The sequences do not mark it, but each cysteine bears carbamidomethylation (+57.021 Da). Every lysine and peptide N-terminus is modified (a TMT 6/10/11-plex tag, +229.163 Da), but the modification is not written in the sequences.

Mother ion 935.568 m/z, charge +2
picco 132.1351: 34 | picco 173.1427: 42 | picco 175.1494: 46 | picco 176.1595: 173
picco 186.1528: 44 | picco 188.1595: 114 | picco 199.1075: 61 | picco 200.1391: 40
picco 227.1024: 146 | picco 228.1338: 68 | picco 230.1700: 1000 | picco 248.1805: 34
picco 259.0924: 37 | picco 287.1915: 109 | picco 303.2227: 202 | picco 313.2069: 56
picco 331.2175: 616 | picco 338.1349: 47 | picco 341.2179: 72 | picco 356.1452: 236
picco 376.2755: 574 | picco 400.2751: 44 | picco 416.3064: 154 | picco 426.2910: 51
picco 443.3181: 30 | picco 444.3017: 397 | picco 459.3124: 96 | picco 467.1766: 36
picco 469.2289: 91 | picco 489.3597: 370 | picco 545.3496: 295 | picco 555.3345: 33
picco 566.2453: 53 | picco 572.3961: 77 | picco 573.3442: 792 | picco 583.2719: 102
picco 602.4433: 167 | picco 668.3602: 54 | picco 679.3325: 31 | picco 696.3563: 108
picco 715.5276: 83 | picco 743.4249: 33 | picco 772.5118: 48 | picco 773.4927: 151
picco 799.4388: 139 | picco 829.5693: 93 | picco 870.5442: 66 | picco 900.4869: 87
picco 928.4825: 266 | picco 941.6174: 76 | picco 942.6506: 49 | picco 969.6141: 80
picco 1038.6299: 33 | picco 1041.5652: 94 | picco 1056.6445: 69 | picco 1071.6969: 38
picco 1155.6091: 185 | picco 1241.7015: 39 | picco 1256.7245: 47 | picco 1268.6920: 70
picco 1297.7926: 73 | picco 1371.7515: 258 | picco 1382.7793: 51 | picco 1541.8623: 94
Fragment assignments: 199.1075 (int(EP-CO)), 200.1391 (int(LN-CO)), 227.1024 (int(EP)), 228.1338 (int(LN)), 230.1700 (whole tag), 259.0924 (int(EE)), 303.2227 (a1), 331.2175 (b1), 338.1349 (int(EPE-H2O)), 341.2179 (int(LNL)), 356.1452 (int(EPE)), 376.2755 (y1), 416.3064 (a2), 426.2910 (b2-H2O), 444.3017 (b2), 469.2289 (int(LEPE)), 489.3597 (y2), 545.3496 (a3), 555.3345 (b3-H2O), 573.3442 (b3), 583.2719 (int(PEELN)), 602.4433 (y3), 696.3563 (int(PEELNL)), 715.5276 (y4), 799.4388 (b5), 829.5693 (y5), 900.4869 (a6), 928.4825 (b6), 942.6506 (y6), 1041.5652 (b7), 1071.6969 (y7), 1155.6091 (b8), 1268.6920 (b9), 1297.7926 (y9)
Rank 1: TLEPEELNLILK (confident)
Modified residues: only the fixed ones
Molecular formula: C80[13C]8H150N16[15N]2O25
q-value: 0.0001
Protein match: Sulfotransferase 2A1 (SULT2A1, Q06520)
Protein positions: 205-216
Protein's organism: Homo sapiens
Order taken from the database: P4-E5

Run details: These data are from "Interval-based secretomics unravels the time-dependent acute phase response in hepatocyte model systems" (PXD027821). The specimen is from Homo sapiens. Sample details: material: secretome (cell culture supernatant). Proteolysis was carried out with trypsin. Data were collected on Q Exactive.